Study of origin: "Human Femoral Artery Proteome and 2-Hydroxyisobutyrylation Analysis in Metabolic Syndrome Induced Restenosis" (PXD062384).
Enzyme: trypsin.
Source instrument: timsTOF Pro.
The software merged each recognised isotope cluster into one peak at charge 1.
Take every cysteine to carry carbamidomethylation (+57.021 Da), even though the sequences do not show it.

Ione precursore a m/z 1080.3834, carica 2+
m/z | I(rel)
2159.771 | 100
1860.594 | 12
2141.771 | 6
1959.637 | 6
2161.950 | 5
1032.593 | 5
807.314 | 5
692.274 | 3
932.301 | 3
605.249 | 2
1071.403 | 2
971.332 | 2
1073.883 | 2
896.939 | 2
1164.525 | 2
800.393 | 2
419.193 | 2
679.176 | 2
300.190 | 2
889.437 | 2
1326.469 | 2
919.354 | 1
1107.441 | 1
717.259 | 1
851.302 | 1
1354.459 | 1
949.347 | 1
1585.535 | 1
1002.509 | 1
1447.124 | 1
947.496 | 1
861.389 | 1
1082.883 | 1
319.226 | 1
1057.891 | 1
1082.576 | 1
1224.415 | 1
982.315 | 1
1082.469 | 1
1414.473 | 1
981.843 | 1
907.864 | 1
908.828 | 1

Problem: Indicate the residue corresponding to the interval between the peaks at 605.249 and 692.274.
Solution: The spacing comes out at 87.025. That corresponds to serine (S), residue mass 87.032.

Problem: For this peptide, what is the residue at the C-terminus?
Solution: Arginine (R)

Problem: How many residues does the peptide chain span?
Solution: 19 residues long.

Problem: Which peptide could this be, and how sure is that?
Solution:
1. SLVCN(+0.98)GDSDCDEDSADEDR, probable, 90%

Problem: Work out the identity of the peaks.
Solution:
m/z 300.190: b3
m/z 419.193: y3
m/z 605.249: y5
m/z 692.274: y6
m/z 807.314: y7
m/z 949.347: b9
m/z 971.332: y17-H2O++
m/z 1224.415: b11
m/z 1585.535: y14
m/z 1860.594: y16
m/z 1959.637: y17

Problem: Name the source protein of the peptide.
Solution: Complement component C7 (C7, P10643), residues 100 to 118.

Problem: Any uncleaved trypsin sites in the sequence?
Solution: Missed sites: 0.